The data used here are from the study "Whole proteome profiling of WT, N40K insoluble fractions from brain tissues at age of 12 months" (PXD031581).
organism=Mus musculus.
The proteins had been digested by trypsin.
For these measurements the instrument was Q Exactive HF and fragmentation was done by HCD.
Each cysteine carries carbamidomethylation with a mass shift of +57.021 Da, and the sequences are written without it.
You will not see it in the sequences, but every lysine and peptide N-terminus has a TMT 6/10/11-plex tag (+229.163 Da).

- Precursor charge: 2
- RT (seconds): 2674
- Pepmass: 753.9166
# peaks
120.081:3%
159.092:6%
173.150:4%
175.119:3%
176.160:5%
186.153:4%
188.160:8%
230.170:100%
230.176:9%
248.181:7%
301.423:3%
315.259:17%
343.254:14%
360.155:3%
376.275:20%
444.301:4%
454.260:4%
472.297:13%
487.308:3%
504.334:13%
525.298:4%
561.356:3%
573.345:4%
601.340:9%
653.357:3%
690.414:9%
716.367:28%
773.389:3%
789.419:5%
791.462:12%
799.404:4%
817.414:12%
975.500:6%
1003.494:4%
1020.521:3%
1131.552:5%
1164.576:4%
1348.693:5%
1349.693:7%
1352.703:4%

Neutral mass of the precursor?
1505.819 Da, calculated as (m/z − 1.00728) × 2.

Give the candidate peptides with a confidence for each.
IEEDTWQK
Estimated probability: 0.99
Competing matches: none

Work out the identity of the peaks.
- imm(W), 159.09
- tag ion, 230.17
- a1, 315.26
- b1, 343.25
- y1, 376.28
- a2, 444.30
- b2, 472.30
- y2-NH3, 487.31
- y2, 504.33
- a3, 573.35
- b3, 601.34
- y3, 690.41
- b4, 716.37
- a5, 789.42
- y4, 791.46
- b5-H2O, 799.40
- b5, 817.41
- a6, 975.50
- b6, 1003.49
- b7, 1131.55
- y7, 1164.58